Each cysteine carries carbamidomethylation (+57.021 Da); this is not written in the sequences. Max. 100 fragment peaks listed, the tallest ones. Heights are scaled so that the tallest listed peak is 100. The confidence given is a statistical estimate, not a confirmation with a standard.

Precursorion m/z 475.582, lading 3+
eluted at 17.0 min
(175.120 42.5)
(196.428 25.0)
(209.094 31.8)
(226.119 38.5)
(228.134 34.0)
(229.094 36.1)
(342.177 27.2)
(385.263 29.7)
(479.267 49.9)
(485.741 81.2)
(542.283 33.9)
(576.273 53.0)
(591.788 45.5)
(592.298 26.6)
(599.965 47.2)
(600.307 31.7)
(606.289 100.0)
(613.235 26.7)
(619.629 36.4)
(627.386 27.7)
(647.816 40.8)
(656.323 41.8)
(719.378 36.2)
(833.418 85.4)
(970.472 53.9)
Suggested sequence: INNIHNITSNER
Confidence: high
Modified residues: none
Calculated monoisotopic mass: 1423.7168 Da
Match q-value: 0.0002
Observed mass: 1423.724 Da
Residues whose order the peaks leave open: T8-E11
Matched peaks: y(1) 175.120, y(5) 606.289, y(6) 719.378, y(7) 833.418, y(8) 970.472, y(8)++ 485.741, y(9)++ 542.283, y(11)++ 656.323, b(2) 228.134, b(3) 342.177, y(11)-NH3++ 647.816, internal-NN 229.094

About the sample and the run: Recorded for this sample: organism: Plasmodium falciparum; strain: NF54; extract: streptavidin pull-down of biotinylated proteins; method: nanoLC-MS/MS Orbitrap Exploris 480 DDA positive mode. Enzyme used for proteolysis: trypsin. Precursors were fragmented using HCD.